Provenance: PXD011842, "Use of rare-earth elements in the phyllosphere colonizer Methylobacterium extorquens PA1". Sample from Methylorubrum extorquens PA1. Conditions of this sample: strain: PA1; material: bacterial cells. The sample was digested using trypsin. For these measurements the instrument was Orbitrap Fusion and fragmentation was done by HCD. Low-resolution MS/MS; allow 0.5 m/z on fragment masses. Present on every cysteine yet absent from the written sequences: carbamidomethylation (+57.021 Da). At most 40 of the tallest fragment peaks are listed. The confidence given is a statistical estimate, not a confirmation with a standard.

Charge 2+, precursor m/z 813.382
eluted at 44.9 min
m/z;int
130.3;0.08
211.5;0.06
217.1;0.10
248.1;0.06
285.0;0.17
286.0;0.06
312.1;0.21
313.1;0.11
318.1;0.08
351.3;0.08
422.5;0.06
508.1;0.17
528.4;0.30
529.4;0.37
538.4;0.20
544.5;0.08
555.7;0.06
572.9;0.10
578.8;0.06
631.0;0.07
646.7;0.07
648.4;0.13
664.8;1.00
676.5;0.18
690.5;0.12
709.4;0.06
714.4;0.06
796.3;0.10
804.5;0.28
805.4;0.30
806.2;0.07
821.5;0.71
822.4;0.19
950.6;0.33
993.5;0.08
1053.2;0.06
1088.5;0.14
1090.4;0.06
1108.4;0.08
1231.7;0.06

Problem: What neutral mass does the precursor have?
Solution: 1624.749 Da; that is (m/z − 1.00728) times 2.

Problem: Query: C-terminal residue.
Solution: Residue: arginine (R).

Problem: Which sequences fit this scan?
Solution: {"(-17.03)-QSVPSGHEPADYVTR": "99%"}

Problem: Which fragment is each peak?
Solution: 538.4 y4 | 544.5 y9²⁺ | 572.9 y10²⁺ | 648.4 a7 | 664.8 y12²⁺ | 676.5 b7 | 714.4 y13²⁺ | 804.5 prec-H2O²⁺ | 805.4 b8 | 806.2 b8 M+1 | 821.5 y7 | 822.4 y7 M+1 | 950.6 y8 | 1088.5 b11 | 1231.7 y11

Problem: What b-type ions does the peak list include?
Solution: b7, b8 and b11.

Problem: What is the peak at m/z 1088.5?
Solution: m/z 1088.5 is identified as b11, representing the first 11 residues (QSVPSGHEPAD), charge 1+.

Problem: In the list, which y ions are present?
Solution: y4, y7, y8, y9, y10, y11, y12 and y13.

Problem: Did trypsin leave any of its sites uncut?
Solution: No missed cleavages.